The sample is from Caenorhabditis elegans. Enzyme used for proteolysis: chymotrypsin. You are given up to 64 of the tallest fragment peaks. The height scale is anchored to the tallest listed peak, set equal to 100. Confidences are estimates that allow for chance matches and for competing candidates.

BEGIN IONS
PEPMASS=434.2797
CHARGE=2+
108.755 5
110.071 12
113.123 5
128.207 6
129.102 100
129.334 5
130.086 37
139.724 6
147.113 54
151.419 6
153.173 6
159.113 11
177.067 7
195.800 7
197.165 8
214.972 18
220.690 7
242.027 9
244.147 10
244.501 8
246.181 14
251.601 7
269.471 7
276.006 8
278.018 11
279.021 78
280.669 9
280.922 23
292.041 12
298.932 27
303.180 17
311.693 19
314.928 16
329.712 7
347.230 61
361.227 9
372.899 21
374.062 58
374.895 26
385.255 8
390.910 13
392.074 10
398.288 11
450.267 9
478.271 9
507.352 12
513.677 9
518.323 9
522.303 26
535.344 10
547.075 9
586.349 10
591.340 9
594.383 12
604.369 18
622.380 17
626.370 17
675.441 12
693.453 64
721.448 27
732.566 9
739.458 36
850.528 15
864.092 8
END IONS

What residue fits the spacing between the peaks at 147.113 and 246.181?
That is a gap of 99.068, so it matches valine (V) (residue mass 99.068).

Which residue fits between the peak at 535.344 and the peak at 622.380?
The peaks are 87.036 apart, matching serine (S) with residue mass 87.032.

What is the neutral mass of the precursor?
Take the m/z, subtract 1.00728, multiply what remains by 2, and you get 866.545 Da.

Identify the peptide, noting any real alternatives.
KLRHSVK
Reliability: secure

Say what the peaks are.
110.071 -> Imm-H, 129.102 -> y1-H2O, 130.086 -> y1-NH3, 147.113 -> y1, 246.181 -> y2, 303.180 -> b5-NH3++, 311.693 -> b5++, 361.227 -> b6++, 398.288 -> b3, 507.352 -> a4, 518.323 -> b4-NH3, 535.344 -> b4, 594.383 -> a5, 604.369 -> b5-H2O, 622.380 -> b5, 626.370 -> y5, 693.453 -> a6, 721.448 -> b6, 739.458 -> y6

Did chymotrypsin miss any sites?
1 skipped, after L2.